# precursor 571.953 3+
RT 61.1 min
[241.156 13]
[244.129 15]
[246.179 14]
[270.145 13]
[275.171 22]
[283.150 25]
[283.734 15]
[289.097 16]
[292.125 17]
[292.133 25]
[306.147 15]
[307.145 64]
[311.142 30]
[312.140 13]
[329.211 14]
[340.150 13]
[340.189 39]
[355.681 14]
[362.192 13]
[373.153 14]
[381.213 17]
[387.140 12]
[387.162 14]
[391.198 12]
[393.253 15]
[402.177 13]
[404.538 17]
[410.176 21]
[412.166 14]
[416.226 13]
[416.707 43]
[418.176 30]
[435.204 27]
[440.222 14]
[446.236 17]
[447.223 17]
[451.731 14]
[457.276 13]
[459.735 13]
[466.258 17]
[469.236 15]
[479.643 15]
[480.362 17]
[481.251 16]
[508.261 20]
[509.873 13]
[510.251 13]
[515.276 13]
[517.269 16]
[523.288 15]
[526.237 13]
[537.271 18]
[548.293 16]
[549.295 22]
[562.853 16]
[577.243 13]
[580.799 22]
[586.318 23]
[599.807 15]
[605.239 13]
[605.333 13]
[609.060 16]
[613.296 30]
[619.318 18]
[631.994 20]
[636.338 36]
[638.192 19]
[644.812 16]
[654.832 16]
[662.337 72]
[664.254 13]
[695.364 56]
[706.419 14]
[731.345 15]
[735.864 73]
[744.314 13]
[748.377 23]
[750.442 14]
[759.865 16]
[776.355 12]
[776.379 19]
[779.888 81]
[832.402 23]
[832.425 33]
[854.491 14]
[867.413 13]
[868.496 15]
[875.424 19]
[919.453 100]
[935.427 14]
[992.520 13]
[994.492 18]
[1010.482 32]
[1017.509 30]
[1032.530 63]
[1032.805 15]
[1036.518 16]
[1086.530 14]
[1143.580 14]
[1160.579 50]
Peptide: [Carbamidomethyl]-VSFYQLSHFLQC[Carbamidomethyl]K 65%
Fragment annotation: 244.129 (b_2+), 307.145 (y_2+), 391.198 (b_3+), 416.707 (y_6++), 418.176 (y_3-NH3+), 435.204 (y_3+), 508.261 (y_8-NH3++), 510.251 (b_8++), 548.293 (y_4+), 580.799 (y_9++), 662.337 (y_10++), 695.364 (y_5+), 735.864 (y_11++), 832.425 (y_6+), 919.453 (y_7+), 1032.530 (y_8+), 1143.580 (y_9-NH3+), 1160.579 (y_9+)

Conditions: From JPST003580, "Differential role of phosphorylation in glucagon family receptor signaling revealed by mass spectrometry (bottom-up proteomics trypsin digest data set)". Species: Homo sapiens. Sample details: strain: FreeStyle 293-F; material: cells; treatment: vehicle (DMSO); time: 10 min. Proteins were digested with trypsin.